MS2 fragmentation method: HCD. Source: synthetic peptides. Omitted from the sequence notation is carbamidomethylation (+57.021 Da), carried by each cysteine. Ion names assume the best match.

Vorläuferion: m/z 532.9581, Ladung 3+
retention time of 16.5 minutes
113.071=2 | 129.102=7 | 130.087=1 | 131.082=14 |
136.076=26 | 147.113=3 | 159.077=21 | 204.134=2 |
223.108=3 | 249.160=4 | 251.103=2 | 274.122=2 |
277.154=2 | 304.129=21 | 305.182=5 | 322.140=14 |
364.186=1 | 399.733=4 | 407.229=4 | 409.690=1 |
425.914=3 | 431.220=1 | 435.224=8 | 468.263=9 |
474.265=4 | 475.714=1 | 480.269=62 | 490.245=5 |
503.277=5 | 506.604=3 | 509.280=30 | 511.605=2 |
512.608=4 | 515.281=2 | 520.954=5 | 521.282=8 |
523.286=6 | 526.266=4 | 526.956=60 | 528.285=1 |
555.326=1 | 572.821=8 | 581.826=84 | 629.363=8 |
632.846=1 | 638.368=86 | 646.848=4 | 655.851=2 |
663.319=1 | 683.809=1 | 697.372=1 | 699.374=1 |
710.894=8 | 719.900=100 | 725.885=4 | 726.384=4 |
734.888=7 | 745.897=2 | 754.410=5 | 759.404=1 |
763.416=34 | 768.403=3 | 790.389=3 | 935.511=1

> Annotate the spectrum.
147.113 y1 | 204.134 y2 | 305.182 y3 | 555.326 y5 | 399.733 y7^2 | 935.511 y8 | 468.263 y8^2 | 581.826 y10^2 | 638.368 y11^2 | 425.914 y11^3 | 719.900 y12^2 | 480.269 y12^3 | 763.416 y13^2 | 509.280 y13^3 | 159.077 b2 | 322.140 b3 | 435.224 b4 | 646.848 b11^2 | 697.372 b12^2 | 725.885 b13^2 | 129.102 y1-H2O | 130.087 y1-NH3 | 523.286 y9-H2O^2 | 572.821 y10-H2O^2 | 629.363 y11-H2O^2 | 710.894 y12-H2O^2 | 754.410 y13-H2O^2 | 304.129 b3-H2O | 131.082 a2 | 407.229 a4 | 526.956 precursor-H2O^3 | 223.108 int. SY-CO | 249.160 int. YL-CO | 251.103 int. SY | 277.154 int. YL | 364.186 int. SYL | 136.076 imm(Y) | 726.384 b13^2 isotope

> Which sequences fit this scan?
ASYLVQHSRIHTGK
Reliability: near certain